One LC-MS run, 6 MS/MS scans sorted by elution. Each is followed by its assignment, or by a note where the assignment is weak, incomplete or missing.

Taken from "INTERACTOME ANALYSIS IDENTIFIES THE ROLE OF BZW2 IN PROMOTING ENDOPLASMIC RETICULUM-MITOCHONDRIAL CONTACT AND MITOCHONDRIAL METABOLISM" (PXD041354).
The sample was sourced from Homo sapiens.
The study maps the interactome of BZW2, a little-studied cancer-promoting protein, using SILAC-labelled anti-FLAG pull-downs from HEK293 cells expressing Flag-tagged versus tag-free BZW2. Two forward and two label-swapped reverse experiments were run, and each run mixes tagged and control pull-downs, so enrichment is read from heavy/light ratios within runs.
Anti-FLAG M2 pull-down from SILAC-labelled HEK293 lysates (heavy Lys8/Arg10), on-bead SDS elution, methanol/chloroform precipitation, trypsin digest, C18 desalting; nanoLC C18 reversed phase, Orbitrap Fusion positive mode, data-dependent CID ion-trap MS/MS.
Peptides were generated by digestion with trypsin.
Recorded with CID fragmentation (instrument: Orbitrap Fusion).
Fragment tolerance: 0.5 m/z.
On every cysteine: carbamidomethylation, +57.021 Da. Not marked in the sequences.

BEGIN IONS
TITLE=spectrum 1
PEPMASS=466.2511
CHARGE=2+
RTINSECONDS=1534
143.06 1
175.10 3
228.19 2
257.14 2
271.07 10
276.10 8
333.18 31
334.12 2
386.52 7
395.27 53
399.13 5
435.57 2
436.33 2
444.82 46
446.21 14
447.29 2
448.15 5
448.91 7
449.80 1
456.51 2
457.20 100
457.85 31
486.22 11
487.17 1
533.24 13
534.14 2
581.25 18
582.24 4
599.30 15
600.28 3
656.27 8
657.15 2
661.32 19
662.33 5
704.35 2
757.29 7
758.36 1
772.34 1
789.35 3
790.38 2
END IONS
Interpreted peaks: 143.06 is b_1 | 175.10 is y_1 | 271.07 is b_2 | 276.10 is y_2 | 333.18 is y_3 | 395.27 is y_7++ | 399.13 is b_3 | 446.21 is y_4 | 447.29 is y_4 iso1 | 457.20 is prec-H2O++ | 486.22 is b_4 | 487.17 is b_4 iso1 | 533.24 is y_5 | 534.14 is y_5 iso1 | 581.25 is b_5-H2O | 599.30 is b_5 | 600.28 is b_5 iso1 | 656.27 is b_6 | 657.15 is b_6 iso1 | 661.32 is y_6 | 662.33 is y_6 iso1 | 757.29 is b_7 | 758.36 is b_7 iso1 | 789.35 is y_7 | 790.38 is y_7 iso1
First choice: [Carbamyl]-VQQSLGTR
Probability: 90%
PTMs: carbamylation on the N-terminus | Cleavages seen: 7 of 7 | From protein: eIF5-mimic protein 1 (BZW2, Q9Y6E2) | Position in protein: 248-255 | Species: Homo sapiens

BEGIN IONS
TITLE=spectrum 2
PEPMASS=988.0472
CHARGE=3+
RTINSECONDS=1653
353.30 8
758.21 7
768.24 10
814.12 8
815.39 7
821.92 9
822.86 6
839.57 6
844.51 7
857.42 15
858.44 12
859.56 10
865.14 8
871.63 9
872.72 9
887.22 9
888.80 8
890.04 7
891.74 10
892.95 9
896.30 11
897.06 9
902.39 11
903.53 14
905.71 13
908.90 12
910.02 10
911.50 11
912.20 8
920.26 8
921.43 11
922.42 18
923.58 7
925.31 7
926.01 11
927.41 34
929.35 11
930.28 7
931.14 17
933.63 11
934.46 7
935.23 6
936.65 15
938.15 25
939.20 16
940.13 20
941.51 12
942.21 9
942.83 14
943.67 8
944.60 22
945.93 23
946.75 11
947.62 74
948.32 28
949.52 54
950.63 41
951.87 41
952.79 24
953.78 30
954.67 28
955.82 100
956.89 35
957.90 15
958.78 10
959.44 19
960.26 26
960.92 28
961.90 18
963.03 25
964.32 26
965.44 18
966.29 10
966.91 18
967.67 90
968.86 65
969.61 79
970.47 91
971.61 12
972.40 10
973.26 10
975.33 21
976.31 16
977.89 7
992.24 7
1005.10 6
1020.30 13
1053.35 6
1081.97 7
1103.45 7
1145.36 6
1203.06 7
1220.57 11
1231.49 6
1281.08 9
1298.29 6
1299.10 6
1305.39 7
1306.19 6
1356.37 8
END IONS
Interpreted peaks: 353.30 is y_3 | 768.24 is y_7 | 966.91 is y_16++ | 973.26 is b_8 | 1103.45 is y_19++ | 1145.36 is b_10 | 1231.49 is y_21++
First choice: EELEQQTDGDCEEDEEEENDGETPK[Label:13C(6)15N(2)]
Probability: 75%

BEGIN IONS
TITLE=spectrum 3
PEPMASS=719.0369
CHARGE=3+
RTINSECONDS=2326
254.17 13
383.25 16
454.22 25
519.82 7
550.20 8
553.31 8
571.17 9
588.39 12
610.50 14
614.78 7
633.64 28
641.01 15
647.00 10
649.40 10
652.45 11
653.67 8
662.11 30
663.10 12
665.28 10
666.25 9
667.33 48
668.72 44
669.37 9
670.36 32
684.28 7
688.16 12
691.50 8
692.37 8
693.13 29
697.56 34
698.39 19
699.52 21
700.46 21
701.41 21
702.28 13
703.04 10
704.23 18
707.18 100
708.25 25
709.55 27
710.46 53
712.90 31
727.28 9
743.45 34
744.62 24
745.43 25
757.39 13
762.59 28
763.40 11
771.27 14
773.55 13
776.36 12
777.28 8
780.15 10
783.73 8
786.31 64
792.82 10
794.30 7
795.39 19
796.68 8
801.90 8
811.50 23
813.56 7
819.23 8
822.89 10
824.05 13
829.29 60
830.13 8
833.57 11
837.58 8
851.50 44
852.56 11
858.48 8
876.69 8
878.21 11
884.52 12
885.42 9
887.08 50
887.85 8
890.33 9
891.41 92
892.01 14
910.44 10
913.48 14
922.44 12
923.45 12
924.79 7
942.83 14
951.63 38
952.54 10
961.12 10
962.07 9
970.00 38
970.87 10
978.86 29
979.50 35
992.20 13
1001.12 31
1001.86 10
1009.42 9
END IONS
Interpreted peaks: 254.17 is y_2 | 383.25 is y_3 | 454.22 is y_4 | 519.82 is y_10++ | 571.17 is b_6 | 610.50 is y_6 | 649.40 is y_13++ or y_7-H2O | 667.33 is y_7 | 670.36 is b_7 | 712.90 is prec-H2O+++ | 743.45 is y_15++ | 757.39 is b_8 | 773.55 is b_16++ | 792.82 is y_16++ or b_17-H2O++ | 795.39 is y_8 | 801.90 is b_17++ | 851.50 is b_18++ | 858.48 is b_9 | 887.08 is b_19++ | 922.44 is y_19++ | 923.45 is y_9 | 951.63 is b_20++ | 978.86 is y_20++ | 1001.12 is b_21++
First choice: VVLGDSVSTGTTDQQGGVAEVK[Label:13C(6)15N(2)]
Probability: 99%
PTMs: a heavy SILAC label on K22 | Cleavages seen: 16 of 21 | From protein: Guided entry of tail-anchored proteins factor CAMLG (CAMLG, P49069) | Position in protein: 85-106 | Species: Homo sapiens

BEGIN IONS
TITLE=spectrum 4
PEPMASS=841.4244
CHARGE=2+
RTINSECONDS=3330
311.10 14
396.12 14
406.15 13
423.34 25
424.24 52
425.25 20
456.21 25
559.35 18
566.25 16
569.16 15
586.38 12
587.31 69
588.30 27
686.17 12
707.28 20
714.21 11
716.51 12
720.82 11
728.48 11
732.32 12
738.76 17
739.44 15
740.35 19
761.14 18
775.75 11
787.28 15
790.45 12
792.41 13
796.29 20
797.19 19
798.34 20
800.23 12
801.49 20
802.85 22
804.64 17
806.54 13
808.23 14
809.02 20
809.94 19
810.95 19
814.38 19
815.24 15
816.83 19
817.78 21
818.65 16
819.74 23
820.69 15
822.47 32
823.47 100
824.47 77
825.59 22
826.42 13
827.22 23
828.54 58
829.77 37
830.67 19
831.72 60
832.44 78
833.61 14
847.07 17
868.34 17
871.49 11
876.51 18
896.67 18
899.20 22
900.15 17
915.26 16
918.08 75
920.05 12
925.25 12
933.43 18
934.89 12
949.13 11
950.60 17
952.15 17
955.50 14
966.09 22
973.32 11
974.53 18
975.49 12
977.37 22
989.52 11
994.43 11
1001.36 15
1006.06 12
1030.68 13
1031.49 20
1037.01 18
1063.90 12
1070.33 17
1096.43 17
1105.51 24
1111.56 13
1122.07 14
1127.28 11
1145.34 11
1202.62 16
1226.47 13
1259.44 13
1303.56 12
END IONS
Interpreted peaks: 456.21 is y_4 | 739.44 is y_7 | 796.29 is b_7-H2O | 814.38 is b_7 | 832.44 is prec-H2O++ | 868.34 is y_8 | 1031.49 is y_9 | 1202.62 is y_11 | 1226.47 is b_11 | 1303.56 is y_12
First choice: YSQTGNYELAVALSR[Label:13C(6)15N(4)]
Probability: 85%
PTMs: a heavy SILAC label on R15 | Cleavages seen: 6 of 14 | From protein: Dolichyl-diphosphooligosaccharide--protein glycosyltransferase 48 kDa subunit (DDOST, P39656) | Position in protein: 283-297 | Species: Homo sapiens

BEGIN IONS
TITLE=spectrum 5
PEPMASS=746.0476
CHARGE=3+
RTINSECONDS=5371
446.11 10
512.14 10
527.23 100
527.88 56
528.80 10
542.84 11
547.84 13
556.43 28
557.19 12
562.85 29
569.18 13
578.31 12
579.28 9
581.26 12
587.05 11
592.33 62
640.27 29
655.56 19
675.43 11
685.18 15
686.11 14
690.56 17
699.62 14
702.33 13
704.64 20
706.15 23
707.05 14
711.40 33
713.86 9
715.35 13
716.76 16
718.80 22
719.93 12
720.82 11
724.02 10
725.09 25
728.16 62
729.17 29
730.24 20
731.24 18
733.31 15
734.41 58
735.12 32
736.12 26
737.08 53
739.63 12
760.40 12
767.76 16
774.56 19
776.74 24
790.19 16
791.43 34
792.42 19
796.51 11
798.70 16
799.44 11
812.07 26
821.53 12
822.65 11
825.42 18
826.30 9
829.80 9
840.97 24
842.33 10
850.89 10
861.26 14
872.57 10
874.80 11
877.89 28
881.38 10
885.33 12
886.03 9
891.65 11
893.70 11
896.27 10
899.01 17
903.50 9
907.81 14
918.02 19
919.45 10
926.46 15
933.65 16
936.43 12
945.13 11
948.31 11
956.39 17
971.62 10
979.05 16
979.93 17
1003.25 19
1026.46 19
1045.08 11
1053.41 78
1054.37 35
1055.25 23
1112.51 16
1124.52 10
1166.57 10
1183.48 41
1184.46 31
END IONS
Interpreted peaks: 512.14 is b_5 | 527.23 is y_8++ | 562.85 is y_9++ | 592.33 is b_11++ | 640.27 is b_6 | 791.43 is b_14++ | 825.42 is b_8 | 826.30 is b_8 iso1 | 840.97 is b_15++ | 919.45 is y_15++ | 926.46 is b_9 | 956.39 is y_7 | 1026.46 is b_18++ | 1053.41 is y_8 | 1054.37 is y_8 iso1 | 1112.51 is b_10 | 1124.52 is y_9 | 1183.48 is b_11 | 1184.46 is b_11 iso1
First choice: LVEGLQGQTWAPDWVEELR[Label:13C(6)15N(4)]
Probability: 99%
PTMs: a heavy SILAC label on R19 | Cleavages seen: 11 of 18 | From protein: 2-hydroxyacyl-CoA lyase 2 (ILVBL, A1L0T0) | Position in protein: 405-423 | Species: Homo sapiens

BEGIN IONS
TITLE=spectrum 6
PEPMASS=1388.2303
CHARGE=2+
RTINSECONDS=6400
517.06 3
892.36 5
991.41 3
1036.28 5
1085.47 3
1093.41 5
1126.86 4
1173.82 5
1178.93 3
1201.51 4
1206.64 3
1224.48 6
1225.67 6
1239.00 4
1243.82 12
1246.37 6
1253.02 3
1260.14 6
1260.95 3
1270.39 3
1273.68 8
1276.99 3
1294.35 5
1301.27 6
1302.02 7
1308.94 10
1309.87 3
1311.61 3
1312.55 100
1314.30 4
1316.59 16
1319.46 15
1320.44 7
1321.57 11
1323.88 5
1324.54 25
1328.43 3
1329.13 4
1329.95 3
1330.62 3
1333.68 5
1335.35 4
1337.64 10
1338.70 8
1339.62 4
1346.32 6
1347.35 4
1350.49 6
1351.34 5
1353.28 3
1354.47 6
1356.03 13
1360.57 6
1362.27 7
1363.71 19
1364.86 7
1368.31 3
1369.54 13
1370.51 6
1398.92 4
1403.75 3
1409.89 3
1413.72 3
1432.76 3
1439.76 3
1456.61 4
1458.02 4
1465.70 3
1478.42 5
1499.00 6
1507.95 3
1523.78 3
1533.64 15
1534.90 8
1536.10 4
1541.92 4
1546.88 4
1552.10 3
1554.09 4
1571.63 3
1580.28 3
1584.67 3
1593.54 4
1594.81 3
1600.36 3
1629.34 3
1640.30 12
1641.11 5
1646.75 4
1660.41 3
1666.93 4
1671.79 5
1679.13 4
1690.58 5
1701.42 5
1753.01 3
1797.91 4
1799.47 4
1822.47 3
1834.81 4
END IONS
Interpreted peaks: 892.36 is y_7 | 991.41 is y_8 | 1319.46 is y_11 | 1320.44 is y_11 iso1 | 1432.76 is y_12 | 1439.76 is b_14-NH3 | 1533.64 is y_13
First choice: VILSTNIAETSITINDVVYVIDSCK[Label:13C(6)15N(2)]
Probability: 85%
PTMs: a heavy SILAC label on K25 | Cleavages seen: 5 of 24 | From protein: ATP-dependent RNA helicase A (DHX9, Q08211) | Position in protein: 709-733 | Species: Homo sapiens